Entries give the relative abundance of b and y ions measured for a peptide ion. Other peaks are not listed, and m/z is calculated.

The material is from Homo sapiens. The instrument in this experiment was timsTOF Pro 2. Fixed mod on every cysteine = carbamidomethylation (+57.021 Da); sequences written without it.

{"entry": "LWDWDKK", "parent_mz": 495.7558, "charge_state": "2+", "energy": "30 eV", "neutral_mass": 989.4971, "mz": [877.420, 844.399, 691.341, 576.314, 390.235, 300.171, 275.208], "intensity": [39, 55, 15, 52, 100, 33, 29], "ann": ["y6", "b6", "y5", "y4", "y3", "b2", "y2"]}

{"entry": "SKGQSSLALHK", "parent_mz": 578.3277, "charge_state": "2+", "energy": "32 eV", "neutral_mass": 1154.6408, "mz": [940.521, 872.484, 755.441, 688.362, 668.409, 468.293, 401.214, 284.172, 273.156], "intensity": [51, 49, 38, 70, 100, 30, 76, 35, 56], "ann": ["y9", "b9", "y7", "b7", "y6", "y4", "b4", "y2", "b3"]}

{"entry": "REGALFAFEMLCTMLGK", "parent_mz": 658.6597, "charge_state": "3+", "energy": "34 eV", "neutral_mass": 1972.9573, "mz": [1447.678, 1229.573, 1021.510, 953.462, 822.421, 816.403, 745.399, 709.337, 674.362, 549.307, 527.294, 448.259, 317.218], "intensity": [15, 15, 76, 100, 32, 65, 15, 14, 89, 15, 86, 65, 82], "ann": ["y12", "y10", "b9", "y8", "y7", "y14^2", "b7", "y6", "b6", "y5", "b5", "y4", "y3"]}

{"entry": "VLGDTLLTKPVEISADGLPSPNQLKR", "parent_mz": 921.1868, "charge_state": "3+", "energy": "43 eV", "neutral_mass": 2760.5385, "mz": [1652.911, 1495.823, 1379.814, 1331.742, 1295.707, 1275.200, 1224.670, 1189.176, 1109.643, 1109.602, 1082.110, 1025.568, 975.044, 941.567, 939.537, 912.012, 910.997, 855.470, 842.484, 826.959, 813.472, 755.452, 748.415, 733.927, 712.424, 690.411, 633.869, 599.340, 555.325, 526.814, 486.256, 470.272, 421.746, 385.208, 378.230], "intensity": [8, 31, 28, 28, 28, 40, 42, 45, 39, 9, 18, 20, 49, 27, 100, 38, 70, 8, 18, 59, 8, 50, 11, 27, 10, 35, 9, 9, 71, 19, 36, 97, 86, 61, 77], "ann": ["b16", "y14", "b13", "y25^2", "y12", "y24^2", "y11", "y22^2", "y10", "b22^2", "y20^2", "y19^2", "y18^2", "b9", "y8", "b18^2", "y17^2", "b17^2", "y7", "b16^2", "b8", "y6", "y14^2", "b14^2", "b7", "b13^2", "b12^2", "b6", "y10^2", "y9^2", "b5", "y8^2", "y7^2", "b4", "y6^2"]}

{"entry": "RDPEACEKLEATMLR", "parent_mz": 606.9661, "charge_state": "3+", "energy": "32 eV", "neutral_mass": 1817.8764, "mz": [1250.623, 986.436, 961.550, 858.341, 833.455, 774.381, 729.298, 720.371, 661.334, 614.785, 591.328, 569.268, 550.264, 520.291, 498.231, 493.722, 481.279, 288.203, 285.138], "intensity": [39, 20, 8, 9, 37, 9, 36, 63, 17, 17, 100, 12, 40, 9, 75, 31, 48, 29, 95], "ann": ["y10", "b8", "y8", "b7", "y7", "y13^2", "b6", "y6", "y11^2", "b10^2", "y5", "b5", "b9^2", "y4", "b4", "b8^2", "y8^2", "y2", "b5^2"]}

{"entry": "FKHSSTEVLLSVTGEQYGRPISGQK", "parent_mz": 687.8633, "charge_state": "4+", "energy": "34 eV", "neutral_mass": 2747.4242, "mz": [1301.667, 1133.606, 1029.536, 916.997, 916.452, 872.449, 860.455, 842.484, 817.384, 803.913, 785.463, 760.397, 710.863, 688.341, 660.339, 631.828, 629.362, 567.307, 532.309, 515.272, 458.730, 419.225, 413.230, 409.196, 276.171], "intensity": [10, 68, 11, 73, 23, 12, 63, 13, 24, 74, 10, 42, 100, 10, 76, 40, 11, 25, 49, 62, 60, 12, 21, 40, 12], "ann": ["b24^2", "y10", "b9", "y17^2", "b8", "b16^2", "y16^2", "y8", "b7", "y15^2", "y7", "y14^2", "y13^2", "b6", "y12^2", "y11^2", "y6", "y10^2", "y5", "b9^2", "b8^2", "y4", "b3", "b7^2", "b2"]}

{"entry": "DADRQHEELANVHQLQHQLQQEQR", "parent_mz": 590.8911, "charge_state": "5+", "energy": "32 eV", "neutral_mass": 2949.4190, "mz": [1378.635, 1194.597, 942.951, 929.480, 878.922, 822.380, 723.317, 689.821, 688.337, 654.344, 586.258, 583.265, 560.279, 547.747, 533.773, 491.205, 432.220, 362.162], "intensity": [32, 46, 38, 31, 18, 71, 62, 18, 59, 41, 49, 100, 65, 66, 38, 75, 50, 53], "ann": ["b12", "y9", "b16^2", "y7", "b15^2", "b14^2", "b6", "b12^2", "y5", "y10^2", "b5", "b10^2", "y4", "b9^2", "y8^2", "b8^2", "y3", "b6^2"]}

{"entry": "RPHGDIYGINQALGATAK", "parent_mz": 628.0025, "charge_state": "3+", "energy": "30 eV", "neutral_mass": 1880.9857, "mz": [1123.564, 1009.521, 896.437, 873.479, 759.436, 676.353, 661.834, 660.370, 631.377, 626.315, 563.268, 560.340, 448.242, 447.256, 390.235], "intensity": [44, 12, 100, 60, 37, 32, 76, 13, 80, 51, 46, 48, 58, 32, 69], "ann": ["b10", "b9", "b8", "y9", "y8", "b6", "b12^2", "y13^2", "y7", "b11^2", "b5", "y6", "b4", "y5", "y4"]}